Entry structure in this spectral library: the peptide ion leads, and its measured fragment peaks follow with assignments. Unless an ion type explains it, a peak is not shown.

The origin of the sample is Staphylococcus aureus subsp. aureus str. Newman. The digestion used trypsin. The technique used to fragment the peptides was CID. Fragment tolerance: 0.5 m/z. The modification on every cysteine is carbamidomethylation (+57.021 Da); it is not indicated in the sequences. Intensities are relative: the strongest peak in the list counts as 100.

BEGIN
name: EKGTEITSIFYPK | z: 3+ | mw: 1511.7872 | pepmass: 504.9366
Product m/z,intensity (%),assignment
600.24,100,y10^2+
554.38,67,y4
754.52,28,y6
428.27,20,y7^2+
667.50,14,y5
855.61,14,y7
635.33,14,b11^2+
480.40,12,b9^2+
407.40,12,y3
END
Estimated confidence: confident, 99%

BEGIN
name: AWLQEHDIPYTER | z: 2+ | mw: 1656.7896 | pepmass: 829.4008
Product m/z,intensity (%),assignment
665.41,100,y5
701.27,61,y11^2+
993.59,45,b8
778.54,44,y6
1030.61,34,y8
779.50,28,y6 isotope
880.51,25,b7
893.52,22,y7
794.37,18,y12^2+
1159.68,15,y9
END
Estimated confidence: confident, 99%